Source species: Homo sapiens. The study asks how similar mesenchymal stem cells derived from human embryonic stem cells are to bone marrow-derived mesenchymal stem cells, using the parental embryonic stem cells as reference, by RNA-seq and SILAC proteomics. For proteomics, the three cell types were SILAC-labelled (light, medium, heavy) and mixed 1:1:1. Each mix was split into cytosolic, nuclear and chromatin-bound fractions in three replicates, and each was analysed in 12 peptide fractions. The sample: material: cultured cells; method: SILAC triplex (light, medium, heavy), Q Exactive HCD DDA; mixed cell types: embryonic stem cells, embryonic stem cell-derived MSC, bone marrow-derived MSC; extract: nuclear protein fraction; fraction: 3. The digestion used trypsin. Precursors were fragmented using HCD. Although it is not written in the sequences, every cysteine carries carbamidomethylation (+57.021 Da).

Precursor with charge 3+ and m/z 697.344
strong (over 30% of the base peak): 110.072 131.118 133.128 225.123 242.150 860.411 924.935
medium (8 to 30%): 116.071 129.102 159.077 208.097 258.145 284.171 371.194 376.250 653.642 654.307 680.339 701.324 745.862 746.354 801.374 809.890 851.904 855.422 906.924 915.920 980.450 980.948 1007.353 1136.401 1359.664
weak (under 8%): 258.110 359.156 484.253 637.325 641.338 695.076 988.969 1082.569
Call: LQETQMSTTSKLEEAEHK - 99%
PTMs: none
Monoisotopic mass: 2088.9997 Da
Cleavages seen: 9 of 17
Stretches of unproven order: S7-K11, L12-E14, A15-E16, H17-K18
Marked peaks: imm H at 110.072 | y1-H2O at 129.102 | b2-NH3 at 225.123 | b2 at 242.150 | internal-QE at 258.110 | y2 at 284.171 | internal-QET at 359.156 | b3 at 371.194 | y4 at 484.253 | y12^2 at 680.339 | y13^2 at 745.862 | y14-NH3^2 at 801.374 | y14^2 at 809.890 | y15-NH3^2 at 851.904 | y7 at 855.422 | y15^2 at 860.411 | y16-H2O^2 at 915.920 | y16^2 at 924.935 | y17-NH3^2 at 980.450 | y17-NH3^2 iso1 at 980.948 | y17^2 at 988.969 | y12 at 1359.664